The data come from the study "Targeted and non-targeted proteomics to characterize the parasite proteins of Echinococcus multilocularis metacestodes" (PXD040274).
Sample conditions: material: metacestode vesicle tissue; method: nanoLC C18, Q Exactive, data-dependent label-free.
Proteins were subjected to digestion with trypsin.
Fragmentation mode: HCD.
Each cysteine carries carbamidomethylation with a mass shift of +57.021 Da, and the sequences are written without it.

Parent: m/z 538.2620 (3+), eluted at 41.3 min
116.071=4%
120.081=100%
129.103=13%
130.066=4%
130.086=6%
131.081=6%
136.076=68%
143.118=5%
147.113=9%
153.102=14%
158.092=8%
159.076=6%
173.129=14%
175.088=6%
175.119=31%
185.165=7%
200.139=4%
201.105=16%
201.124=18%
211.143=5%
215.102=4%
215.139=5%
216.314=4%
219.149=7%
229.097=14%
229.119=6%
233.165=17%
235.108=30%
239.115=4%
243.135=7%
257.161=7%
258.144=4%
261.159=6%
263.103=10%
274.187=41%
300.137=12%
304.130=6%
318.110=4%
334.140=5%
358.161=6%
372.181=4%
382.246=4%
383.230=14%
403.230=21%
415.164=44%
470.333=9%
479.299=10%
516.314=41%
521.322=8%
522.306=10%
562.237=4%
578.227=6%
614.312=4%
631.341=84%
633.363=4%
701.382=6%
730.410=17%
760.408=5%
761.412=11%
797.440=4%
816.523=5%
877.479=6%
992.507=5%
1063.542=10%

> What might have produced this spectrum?
ASYPMADFVDLEVR [0.99]

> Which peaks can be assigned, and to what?
ion	m/z
y1	175.119
y2	274.187
y3	403.230
y4	516.314
y5	631.341
y6	730.410
y7	877.479
y8	992.507
y9	1063.542
b2	159.076
y1-NH3	158.092
y2-NH3	257.161
y5-NH3	614.312
b3-H2O	304.130
a2	131.081
int. DL-CO	201.124
int. VD	215.102
int. LE-CO	215.139
int. DL	229.119
int. DF-CO	235.108
int. LE	243.135
int. DF	263.103
int. PMA	300.137
int. MAD	318.110
int. ADF	334.140
int. DLE	358.161
int. PMAD	415.164
int. PMADF	562.237
Imm-F	120.081
Imm-Y	136.076

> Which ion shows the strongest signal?
The ion Imm-F accounts for m/z 120.081: the immonium ion of phenylalanine.